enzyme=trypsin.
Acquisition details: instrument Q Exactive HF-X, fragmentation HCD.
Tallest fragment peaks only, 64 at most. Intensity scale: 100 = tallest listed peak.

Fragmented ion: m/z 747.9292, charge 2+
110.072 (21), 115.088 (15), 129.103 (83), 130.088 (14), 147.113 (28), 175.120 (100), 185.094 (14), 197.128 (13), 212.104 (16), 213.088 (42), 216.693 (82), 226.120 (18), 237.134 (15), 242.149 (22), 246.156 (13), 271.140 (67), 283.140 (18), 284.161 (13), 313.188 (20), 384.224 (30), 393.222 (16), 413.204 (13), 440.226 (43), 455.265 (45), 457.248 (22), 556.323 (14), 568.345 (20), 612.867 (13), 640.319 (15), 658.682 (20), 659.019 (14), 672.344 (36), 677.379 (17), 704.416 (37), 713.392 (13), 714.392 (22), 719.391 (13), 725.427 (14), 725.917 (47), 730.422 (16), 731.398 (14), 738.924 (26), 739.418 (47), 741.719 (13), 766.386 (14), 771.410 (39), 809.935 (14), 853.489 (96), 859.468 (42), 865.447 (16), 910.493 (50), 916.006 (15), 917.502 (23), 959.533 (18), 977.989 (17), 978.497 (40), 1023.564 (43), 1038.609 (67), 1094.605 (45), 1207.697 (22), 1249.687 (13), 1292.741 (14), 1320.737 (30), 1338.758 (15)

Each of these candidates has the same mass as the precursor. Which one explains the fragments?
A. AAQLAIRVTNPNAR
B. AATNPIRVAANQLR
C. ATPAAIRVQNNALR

A
How many b and y ions does each candidate match? 14 for A, 2 for B and 2 for C.

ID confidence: secure, 99%
What each peak is:
175.120: y1
246.156: y2
457.248: y4
672.344: y6
771.410: y7
556.323: y10²⁺
612.867: y11²⁺
271.140: b3
384.224: b4
455.265: b5
568.345: b6
1038.609: b10
1249.687: b12
1320.737: b13
440.226: y4-NH3
910.493: y8-NH3
1023.564: y9-NH3
1094.605: y10-NH3
1207.697: y11-NH3
115.088: a2
1292.741: a13
738.924: prec-H2O²⁺
739.418: prec-NH3²⁺
212.104: int. NP
242.149: int. QL
283.140: int. PNA
313.188: int. AQL